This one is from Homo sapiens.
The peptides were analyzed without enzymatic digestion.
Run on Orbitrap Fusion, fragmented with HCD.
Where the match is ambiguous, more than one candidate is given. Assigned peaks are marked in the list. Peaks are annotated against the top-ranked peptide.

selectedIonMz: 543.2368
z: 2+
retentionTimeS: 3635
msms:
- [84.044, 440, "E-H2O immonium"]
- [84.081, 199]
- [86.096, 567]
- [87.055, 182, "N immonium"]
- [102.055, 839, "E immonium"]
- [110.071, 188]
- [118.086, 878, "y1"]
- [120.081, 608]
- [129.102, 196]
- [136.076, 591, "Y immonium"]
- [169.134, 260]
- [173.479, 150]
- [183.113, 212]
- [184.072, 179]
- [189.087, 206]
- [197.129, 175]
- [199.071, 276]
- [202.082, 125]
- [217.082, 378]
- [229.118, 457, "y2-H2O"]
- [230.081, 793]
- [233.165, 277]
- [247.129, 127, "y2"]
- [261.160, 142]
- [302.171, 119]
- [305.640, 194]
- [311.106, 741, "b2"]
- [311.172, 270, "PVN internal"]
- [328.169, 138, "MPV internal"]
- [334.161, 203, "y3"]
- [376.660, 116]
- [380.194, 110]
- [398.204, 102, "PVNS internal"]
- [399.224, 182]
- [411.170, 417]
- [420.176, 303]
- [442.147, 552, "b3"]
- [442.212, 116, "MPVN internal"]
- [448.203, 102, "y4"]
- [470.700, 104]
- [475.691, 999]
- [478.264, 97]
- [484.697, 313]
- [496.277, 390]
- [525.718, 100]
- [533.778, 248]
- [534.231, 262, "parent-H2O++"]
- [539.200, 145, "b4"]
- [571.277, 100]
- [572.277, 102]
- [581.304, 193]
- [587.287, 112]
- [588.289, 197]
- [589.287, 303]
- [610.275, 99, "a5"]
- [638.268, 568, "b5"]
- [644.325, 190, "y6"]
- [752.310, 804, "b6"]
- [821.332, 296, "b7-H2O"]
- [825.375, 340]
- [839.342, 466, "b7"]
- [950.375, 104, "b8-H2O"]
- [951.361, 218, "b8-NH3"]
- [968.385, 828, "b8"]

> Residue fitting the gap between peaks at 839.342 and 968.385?
Observed difference: 129.043. Matching residue: glutamate (E). Residue mass: 129.043.

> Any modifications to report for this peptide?
Yes. What should be reported: oxidation on M2.

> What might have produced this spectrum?
YM[Oxidation]MPVNSEV (95%)
Further peaks fit a co-eluting peptide: QM[Oxidation]PTLPPPSV, 2+, precursor 541.78. Ions: y3 302.171, y4 399.224, y5 496.277, b5 587.287